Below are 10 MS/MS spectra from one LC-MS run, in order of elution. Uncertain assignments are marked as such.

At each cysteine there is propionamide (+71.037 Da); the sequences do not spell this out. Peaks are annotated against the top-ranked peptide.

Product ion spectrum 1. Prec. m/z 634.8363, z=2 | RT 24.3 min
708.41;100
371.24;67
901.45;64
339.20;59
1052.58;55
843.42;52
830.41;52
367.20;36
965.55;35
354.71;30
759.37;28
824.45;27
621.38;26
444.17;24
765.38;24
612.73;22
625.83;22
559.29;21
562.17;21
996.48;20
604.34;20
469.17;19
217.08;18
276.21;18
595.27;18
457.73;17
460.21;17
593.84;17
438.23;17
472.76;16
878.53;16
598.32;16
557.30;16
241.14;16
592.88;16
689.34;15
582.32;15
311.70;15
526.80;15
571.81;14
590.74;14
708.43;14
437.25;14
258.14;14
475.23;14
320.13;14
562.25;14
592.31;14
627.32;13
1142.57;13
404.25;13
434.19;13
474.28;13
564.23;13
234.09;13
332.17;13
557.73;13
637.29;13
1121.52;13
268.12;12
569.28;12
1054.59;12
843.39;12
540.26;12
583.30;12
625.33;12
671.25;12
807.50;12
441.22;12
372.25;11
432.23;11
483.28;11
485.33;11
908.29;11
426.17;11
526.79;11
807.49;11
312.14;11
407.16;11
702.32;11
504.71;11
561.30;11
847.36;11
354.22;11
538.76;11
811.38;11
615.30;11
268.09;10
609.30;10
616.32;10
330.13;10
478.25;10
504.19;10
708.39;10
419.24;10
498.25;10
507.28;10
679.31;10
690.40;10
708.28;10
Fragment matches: y3+ +PVR at 371.24; y5+ +HI at 621.38; y6+ +S at 708.41; y6++ at 354.71; y7+ +V at 807.49; y7++ at 404.25; y8+ +A at 878.53; y9+ +S at 965.55; y9++ at 483.28; y10+ +S at 1052.58; y10++ at 526.79; b2+ +SE at 217.08; y3-NH3+ at 354.22; y6-H2O+ at 690.40; y9-H2O++ at 474.28; y11-H2O++ at 582.32; b5-H2O+ at 444.17; b11-H2O++ at 538.76; precursor-H2O++ at 625.83; int SAV at 258.14
Top hit: SESSAVSHIPVR
Probability correct: 0.99
Share of listed intensity explained: 28%
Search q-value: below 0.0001
Neutral mass: 1267.658 Da

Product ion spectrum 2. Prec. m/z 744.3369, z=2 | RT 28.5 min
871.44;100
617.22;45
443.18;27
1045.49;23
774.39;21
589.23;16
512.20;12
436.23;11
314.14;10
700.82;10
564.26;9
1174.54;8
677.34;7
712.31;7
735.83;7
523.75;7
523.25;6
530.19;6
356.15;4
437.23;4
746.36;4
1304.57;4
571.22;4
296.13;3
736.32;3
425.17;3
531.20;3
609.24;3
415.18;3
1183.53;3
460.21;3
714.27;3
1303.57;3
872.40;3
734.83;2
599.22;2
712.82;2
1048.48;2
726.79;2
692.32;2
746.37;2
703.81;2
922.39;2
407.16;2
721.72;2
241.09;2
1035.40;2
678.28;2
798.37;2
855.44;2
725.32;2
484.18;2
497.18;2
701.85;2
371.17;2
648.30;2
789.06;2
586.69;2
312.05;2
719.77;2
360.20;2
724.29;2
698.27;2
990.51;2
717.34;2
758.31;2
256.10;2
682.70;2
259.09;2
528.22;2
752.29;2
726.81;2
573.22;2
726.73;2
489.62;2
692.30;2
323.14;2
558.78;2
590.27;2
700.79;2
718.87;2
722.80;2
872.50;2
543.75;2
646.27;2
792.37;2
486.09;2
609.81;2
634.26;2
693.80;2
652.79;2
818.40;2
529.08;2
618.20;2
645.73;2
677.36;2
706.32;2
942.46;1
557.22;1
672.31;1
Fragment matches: y4+ at 564.26; y5+ +L at 677.34; y6+ +P at 774.39; y7+ +P at 871.44; y7++ at 436.23; y8+ +C at 1045.49; y8++ at 523.25; y9+ +E at 1174.54; y10+ +E at 1303.57; y11++ +P at 700.82; b3+ +SPE at 314.14; b4+ +E at 443.18; b5+ +C at 617.22; b6+ +P at 714.27; y11-NH3++ at 692.30; b3-H2O+ at 296.13; b4-H2O+ at 425.17; a4+ at 415.18; a5+ at 589.23; precursor-NH3++ at 735.83; int EE at 259.09; int PEE at 356.15; y8++ isotope at 523.75; y10+ isotope at 1304.57
Top hit: SPEECPPLCSQR
Probability correct: 0.99
Share of listed intensity explained: 67%
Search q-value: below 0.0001
Neutral mass: 1486.659 Da

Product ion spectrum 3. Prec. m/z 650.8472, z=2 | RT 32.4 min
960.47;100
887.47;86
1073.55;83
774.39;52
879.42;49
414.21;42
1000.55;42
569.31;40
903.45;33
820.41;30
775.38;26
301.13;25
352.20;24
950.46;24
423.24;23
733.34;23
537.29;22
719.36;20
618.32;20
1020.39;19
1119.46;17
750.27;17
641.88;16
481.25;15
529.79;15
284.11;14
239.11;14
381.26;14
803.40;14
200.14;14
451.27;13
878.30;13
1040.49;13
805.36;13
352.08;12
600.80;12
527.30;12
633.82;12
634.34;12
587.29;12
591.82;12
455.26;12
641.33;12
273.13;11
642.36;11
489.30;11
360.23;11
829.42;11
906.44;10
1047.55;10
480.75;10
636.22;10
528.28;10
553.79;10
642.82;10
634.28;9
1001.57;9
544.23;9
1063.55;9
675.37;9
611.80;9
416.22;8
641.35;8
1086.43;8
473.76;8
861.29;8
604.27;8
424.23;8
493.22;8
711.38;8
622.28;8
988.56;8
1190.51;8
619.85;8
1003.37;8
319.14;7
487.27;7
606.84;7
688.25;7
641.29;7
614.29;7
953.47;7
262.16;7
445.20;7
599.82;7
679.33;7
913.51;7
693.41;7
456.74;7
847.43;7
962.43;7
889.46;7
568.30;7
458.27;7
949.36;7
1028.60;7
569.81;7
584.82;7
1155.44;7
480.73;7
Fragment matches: y3+ +IYR at 451.27; y6+ +HAD at 774.39; y7+ +I at 887.47; y8+ +I at 1000.55; y9++ +H at 569.31; b2+ +YH at 301.13; b3+ +I at 414.21; b4+ +I at 527.30; a2+ at 273.13
Top hit: YHIIHADIYR
Probability correct: 0.99
Share of listed intensity explained: 21%
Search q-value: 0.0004
Neutral mass: 1299.680 Da
Likely also present: THLAPYSDELR (2+, m/z 651.33): b2+ at 239.11; b4+ at 423.24; y7+ at 879.42; y8+ at 950.46; y9+ at 1063.55

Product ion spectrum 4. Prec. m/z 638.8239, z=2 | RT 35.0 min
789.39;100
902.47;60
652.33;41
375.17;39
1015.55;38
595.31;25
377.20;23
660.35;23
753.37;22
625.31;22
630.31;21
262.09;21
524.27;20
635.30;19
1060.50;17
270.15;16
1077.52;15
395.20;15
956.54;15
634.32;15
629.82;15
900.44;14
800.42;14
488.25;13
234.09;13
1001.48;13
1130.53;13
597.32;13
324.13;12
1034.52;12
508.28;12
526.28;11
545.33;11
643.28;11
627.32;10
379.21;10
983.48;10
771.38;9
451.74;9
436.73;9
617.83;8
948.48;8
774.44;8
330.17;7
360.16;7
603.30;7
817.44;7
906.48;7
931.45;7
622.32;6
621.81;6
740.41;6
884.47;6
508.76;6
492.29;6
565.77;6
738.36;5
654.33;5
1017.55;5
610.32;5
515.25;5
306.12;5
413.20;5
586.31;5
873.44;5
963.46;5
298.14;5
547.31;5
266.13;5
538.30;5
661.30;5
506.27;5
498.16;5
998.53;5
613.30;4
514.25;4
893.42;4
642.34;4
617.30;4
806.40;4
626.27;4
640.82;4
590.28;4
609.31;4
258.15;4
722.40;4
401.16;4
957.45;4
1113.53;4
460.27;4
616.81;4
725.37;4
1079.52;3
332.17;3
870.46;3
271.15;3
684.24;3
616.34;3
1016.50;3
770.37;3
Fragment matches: y3+ +TEK at 377.20; y4+ +F at 524.27; y5+ +Q at 652.33; y6+ +H at 789.39; y6++ at 395.20; y7+ +L at 902.47; y7++ at 451.74; y8+ +L at 1015.55; y8++ at 508.28; y9++ +C at 595.31; b2+ +SC at 262.09; b3+ +L at 375.17; b4+ +L at 488.25; b5+ +H at 625.31; b6+ +Q at 753.37; b7+ +F at 900.44; b8+ +T at 1001.48; b9+ +E at 1130.53; b9++ at 565.77; y2-H2O+ at 258.15; y4-H2O+ at 506.27; y5-H2O+ at 634.32; y5-NH3+ at 635.30; y6-H2O+ at 771.38; y7-H2O+ at 884.47; y8-NH3+ at 998.53; b8-H2O+ at 983.48; a2+ at 234.09; a5+ at 597.32; a6+ at 725.37; precursor-H2O++ at 629.82; precursor-NH3++ at 630.31; int HQ at 266.13; int LHQ at 379.21; int LLHQ at 492.29; int LHQF at 526.28
Top hit: SCLLHQFTEK
Probability correct: 0.99
Share of listed intensity explained: 62%
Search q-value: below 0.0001
Neutral mass: 1275.633 Da

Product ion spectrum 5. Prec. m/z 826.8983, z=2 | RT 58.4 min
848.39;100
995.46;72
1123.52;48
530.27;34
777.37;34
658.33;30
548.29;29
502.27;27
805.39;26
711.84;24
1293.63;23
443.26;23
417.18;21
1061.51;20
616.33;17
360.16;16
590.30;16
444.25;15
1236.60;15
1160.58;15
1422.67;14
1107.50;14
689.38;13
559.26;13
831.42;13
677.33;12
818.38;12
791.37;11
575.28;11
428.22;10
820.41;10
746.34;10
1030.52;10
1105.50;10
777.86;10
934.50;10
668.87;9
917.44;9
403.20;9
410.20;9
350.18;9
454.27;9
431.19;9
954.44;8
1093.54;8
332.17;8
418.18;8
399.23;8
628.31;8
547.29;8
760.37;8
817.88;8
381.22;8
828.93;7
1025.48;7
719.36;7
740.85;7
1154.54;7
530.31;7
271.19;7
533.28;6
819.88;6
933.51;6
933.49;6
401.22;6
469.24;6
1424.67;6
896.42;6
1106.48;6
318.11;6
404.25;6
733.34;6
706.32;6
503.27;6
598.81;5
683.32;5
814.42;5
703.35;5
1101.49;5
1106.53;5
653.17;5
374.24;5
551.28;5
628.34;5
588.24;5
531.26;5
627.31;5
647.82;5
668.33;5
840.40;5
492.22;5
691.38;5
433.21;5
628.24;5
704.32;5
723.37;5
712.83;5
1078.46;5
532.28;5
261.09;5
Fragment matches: y3+ +LNK at 374.24; y4+ +C at 548.29; y5+ +E at 677.33; y6+ +N at 791.37; y7+ +G at 848.39; y8+ +F at 995.46; y9+ +Q at 1123.52; y10+ +L at 1236.60; y11+ +G at 1293.63; y12+ +E at 1422.67; y12++ at 711.84; y13++ +M at 777.37; b3+ +VME at 360.16; b4+ +G at 417.18; b5+ +L at 530.27; b6+ +Q at 658.33; b7+ +F at 805.39; b10+ +GNE at 1105.50; y4-NH3+ at 531.26; y9-NH3+ at 1106.48; a3+ at 332.17; a5+ at 502.27; precursor-H2O++ at 817.88; precursor-NH3++ at 818.38; int MEG at 318.11; int MEGL at 431.19
Top hit: VMEGLQFGNECLNK
Probability correct: 0.99
Share of listed intensity explained: 51%
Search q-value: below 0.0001
Neutral mass: 1651.782 Da

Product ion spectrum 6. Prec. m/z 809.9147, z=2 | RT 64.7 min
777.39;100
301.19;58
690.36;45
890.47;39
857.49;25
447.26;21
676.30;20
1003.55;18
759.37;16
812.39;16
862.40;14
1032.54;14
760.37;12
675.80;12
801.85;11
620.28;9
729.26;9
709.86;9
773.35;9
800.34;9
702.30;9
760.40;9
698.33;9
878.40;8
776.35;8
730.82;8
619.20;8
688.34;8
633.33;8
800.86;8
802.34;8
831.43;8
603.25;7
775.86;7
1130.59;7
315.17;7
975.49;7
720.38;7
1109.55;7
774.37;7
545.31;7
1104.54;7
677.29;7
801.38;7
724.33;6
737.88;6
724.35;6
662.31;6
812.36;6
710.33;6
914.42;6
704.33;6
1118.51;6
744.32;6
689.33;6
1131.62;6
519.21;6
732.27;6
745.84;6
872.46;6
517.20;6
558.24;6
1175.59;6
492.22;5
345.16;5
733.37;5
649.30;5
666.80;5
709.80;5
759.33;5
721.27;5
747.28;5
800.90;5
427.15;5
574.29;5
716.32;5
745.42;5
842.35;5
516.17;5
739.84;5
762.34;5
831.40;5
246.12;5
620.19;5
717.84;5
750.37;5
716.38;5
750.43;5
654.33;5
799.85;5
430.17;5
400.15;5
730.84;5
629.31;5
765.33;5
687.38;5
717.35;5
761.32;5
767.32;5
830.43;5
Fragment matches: y3+ +PGK at 301.19; y6+ +CLV at 687.38; y8+ +GL at 857.49; y10+ +CV at 1130.59; y12++ +NC at 709.86; b3+ +SIN at 315.17; b6+ +CCV at 762.34; b6-H2O+ at 744.32; b8-H2O+ at 914.42; precursor-H2O++ at 800.90
Top hit: SINCCVGLCLVPGK
Probability correct: 0.90
Share of listed intensity explained: 14%
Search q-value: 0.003
Neutral mass: 1617.815 Da

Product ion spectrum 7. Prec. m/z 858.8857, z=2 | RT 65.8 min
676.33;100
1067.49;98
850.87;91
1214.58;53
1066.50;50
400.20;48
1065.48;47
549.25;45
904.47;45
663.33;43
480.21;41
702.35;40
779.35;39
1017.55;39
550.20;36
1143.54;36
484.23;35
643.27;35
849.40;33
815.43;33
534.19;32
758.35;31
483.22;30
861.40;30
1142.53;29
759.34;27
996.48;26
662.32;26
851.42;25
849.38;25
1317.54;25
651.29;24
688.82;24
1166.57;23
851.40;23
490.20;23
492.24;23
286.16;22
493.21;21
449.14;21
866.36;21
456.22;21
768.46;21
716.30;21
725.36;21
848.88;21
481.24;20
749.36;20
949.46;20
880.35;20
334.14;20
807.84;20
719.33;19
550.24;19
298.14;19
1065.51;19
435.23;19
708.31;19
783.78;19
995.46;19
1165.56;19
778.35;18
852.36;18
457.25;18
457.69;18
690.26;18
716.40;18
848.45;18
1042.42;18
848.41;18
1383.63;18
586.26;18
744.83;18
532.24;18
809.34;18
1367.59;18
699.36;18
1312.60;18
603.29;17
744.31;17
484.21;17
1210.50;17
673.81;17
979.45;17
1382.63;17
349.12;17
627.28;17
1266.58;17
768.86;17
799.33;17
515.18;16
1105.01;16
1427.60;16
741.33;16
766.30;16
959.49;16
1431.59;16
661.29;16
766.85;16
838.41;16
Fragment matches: y4+ at 480.21; y6+ +PV at 676.33; y11+ at 1317.54; y12+ +N at 1431.59; y12++ at 716.30; y13++ +W at 809.34; b2+ +VW at 286.16; b3+ +N at 400.20; y12-CH4SO+ at 1367.59
Top hit: VWNMDTFM(ox)PVGEM(ox)K
Probability correct: 0.65
Other possibilities: VWNM(ox)DTFMPVGEM(ox)K (0.25)
The site of the modification is ambiguous.
Neutral mass: 1715.757 Da

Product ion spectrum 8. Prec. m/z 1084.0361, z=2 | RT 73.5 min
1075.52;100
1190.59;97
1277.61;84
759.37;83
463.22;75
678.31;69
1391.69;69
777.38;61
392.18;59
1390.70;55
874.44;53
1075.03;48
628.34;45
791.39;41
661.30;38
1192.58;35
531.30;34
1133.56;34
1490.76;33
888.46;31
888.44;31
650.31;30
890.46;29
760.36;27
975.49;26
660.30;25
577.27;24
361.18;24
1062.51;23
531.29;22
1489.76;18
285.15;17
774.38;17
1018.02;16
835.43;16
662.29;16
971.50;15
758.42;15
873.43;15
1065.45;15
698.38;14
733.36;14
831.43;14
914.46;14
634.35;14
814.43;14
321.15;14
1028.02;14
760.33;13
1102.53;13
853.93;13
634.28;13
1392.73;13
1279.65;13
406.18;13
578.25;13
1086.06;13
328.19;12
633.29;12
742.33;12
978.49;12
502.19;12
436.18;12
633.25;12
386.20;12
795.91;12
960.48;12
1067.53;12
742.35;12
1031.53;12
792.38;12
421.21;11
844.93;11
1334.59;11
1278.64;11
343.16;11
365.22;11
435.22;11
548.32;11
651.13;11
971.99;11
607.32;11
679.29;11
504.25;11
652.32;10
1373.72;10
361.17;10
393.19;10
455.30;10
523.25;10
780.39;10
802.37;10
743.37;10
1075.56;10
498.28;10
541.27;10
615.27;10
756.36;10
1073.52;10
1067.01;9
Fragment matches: y6+ at 678.31; y7+ +V at 777.38; y8+ +I at 890.46; b12+ at 1075.56; b13+ +D at 1190.59; b14+ +S at 1277.61; b15+ +I at 1390.70; b16+ +V at 1489.76; y6-H2O+ at 660.30; y6-NH3+ at 661.30; y7-H2O+ at 759.37; y7-NH3+ at 760.36; y8-NH3+ at 873.43; y9-NH3+ at 960.48; precursor-H2O++ at 1075.03; precursor-NH3++ at 1075.52
Top hit: ATSAVVITSTSGDSIVSTSMPR
Probability correct: 0.60
Neutral mass: 2166.058 Da

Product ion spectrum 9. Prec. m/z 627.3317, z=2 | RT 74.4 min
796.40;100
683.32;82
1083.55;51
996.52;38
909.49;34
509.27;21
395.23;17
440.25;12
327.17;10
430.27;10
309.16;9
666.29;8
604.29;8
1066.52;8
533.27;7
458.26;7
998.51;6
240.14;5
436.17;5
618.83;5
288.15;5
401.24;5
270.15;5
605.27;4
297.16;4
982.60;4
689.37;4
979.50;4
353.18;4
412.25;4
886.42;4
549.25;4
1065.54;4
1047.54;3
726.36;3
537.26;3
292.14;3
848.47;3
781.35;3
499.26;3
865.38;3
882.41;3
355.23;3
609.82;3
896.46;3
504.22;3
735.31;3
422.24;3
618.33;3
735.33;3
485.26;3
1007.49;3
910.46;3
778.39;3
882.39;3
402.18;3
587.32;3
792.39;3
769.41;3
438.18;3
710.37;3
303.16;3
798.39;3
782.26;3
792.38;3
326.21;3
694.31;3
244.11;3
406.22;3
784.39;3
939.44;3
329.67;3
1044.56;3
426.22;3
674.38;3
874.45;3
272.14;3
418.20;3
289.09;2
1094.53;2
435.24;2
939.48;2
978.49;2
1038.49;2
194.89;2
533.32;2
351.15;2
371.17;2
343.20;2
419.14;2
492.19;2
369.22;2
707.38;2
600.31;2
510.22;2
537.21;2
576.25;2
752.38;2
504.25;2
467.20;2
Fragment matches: y3+ +FTK at 395.23; y4+ +N at 509.27; y5+ +C at 683.32; y6+ +L at 796.40; y7+ +L at 909.49; y8+ +S at 996.52; y9+ +S at 1083.55; b5+ at 458.26; y5-NH3+ at 666.29; y6-H2O+ at 778.39; y8-NH3+ at 979.50; y9-H2O+ at 1065.54; y9-NH3+ at 1066.52; y9-H2O++ at 533.27; b3-H2O+ at 240.14; b4-H2O+ at 327.17; b5-H2O+ at 440.25; a5+ at 430.27; precursor-H2O++ at 618.33; int LSS-H2O at 270.15; int LSS at 288.15; int CN at 289.09; int LSSL at 401.24; int CNF at 436.17; int CNFT at 537.21; int LCNF at 549.25
Top hit: GLSSLLCNFTK
Probability correct: 0.99
Share of listed intensity explained: 67%
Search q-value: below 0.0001
Neutral mass: 1252.649 Da

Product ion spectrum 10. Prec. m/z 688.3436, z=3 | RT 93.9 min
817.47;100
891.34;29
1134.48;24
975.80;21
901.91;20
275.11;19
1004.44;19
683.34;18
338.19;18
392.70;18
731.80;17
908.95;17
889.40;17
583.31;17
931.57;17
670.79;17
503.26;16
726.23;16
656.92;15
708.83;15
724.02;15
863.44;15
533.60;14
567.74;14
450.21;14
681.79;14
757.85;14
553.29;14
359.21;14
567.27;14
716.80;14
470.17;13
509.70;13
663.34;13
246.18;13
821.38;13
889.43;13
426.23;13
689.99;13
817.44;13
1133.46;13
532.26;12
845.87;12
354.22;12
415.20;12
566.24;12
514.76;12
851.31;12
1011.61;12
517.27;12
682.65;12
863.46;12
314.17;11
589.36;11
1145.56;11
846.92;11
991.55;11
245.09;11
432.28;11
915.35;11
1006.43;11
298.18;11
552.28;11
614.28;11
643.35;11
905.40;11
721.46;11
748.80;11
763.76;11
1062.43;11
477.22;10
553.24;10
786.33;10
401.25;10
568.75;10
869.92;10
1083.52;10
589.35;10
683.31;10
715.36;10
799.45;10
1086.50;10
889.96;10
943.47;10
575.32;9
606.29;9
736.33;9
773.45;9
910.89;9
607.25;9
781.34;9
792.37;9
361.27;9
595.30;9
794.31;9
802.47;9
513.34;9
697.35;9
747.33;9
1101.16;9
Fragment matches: y2+ +VK at 246.18; y5+ +TEL at 589.36; y7+ +DL at 817.47; b5+ at 552.28; b6+ +Y at 715.36; b7+ +C at 889.40; b8+ +D at 1004.44; b9+ +E at 1133.46; y7-H2O+ at 799.45; b6-H2O+ at 697.35
Top hit: IPHFGYCDEIDLTELVK
Probability correct: 0.99
Share of listed intensity explained: 16%
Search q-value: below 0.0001
Neutral mass: 2062.009 Da

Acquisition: Origin (species): Homo sapiens. Sample details: material: cerebral cortex; clinical group: chronic traumatic encephalopathy; extract: sarkosyl-insoluble fraction. Digestion enzyme: trypsin. Which instrument? timsTOF Pro.